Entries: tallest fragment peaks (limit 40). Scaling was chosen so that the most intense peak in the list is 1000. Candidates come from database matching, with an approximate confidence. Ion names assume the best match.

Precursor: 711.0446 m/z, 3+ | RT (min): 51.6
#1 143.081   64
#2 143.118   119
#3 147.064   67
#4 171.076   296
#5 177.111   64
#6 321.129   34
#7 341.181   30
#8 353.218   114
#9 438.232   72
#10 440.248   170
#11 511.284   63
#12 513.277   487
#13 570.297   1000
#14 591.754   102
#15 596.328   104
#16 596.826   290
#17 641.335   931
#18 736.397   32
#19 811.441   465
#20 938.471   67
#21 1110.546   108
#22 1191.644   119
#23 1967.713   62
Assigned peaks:
143.08: internal-P[Oxidation]G-28
143.12: a2
171.08: internal-P[Oxidation]G
341.18: b4
438.23: internal-P[Oxidation]GPIG
440.25: b5
511.28: b6
513.28: y5
570.30: y6
596.33: y13^2
641.34: y7
736.40: b9-18
811.44: b10
1110.55: b13
1191.64: y13
Best candidate: GIP[Oxidation]GVAGSVGEP[Oxidation]GPIGIAGPP[Oxidation]GAR - 0.35

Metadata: For digestion, trypsin was used. Which instrument? Q Exactive HF.